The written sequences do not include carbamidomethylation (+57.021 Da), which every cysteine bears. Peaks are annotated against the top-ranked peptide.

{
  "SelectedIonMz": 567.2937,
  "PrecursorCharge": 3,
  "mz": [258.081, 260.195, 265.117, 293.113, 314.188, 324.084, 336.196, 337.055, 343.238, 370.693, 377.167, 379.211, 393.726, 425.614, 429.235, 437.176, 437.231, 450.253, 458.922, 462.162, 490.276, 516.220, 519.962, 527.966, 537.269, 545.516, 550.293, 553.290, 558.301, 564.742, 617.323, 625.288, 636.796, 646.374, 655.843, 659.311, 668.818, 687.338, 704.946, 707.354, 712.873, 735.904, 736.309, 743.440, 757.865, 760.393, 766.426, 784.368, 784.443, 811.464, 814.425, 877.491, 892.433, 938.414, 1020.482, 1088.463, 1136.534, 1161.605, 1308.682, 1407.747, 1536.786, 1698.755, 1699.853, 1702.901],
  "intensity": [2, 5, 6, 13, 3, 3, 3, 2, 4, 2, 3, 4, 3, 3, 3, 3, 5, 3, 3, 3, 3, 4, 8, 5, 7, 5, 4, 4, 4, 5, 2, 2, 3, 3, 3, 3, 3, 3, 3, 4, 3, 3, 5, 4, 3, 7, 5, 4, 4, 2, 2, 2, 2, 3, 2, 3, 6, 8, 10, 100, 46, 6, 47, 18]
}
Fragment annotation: y2 +IK at 260.195; y5 +EEK at 646.374; y9 at 1161.605; y10 +F at 1308.682; y11 +V at 1407.747; y12 +E at 1536.786; b2 +YE at 293.113; y6-H2O^2 at 379.211; y12-NH3^2 at 760.393; a2 at 265.117; prec at 1699.853
Peptide matches:
- YEVFRTEEEEKIK (confidence 98%)
Mods: none; Theoretical neutral mass: 1698.8465 Da; Error: +7.5 ppm; Intensity explained: 55%; Protein's organism: Homo sapiens

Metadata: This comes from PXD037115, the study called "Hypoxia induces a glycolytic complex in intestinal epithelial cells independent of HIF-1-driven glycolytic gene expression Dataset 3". The sample analysed here came from Homo sapiens. The sample: strain: Caco-2; material: cells. Proteolysis: trypsin. The data come from Q Exactive. Multiply charged fragments may be listed at their singly charged m/z, since the data were charge-deconvoluted.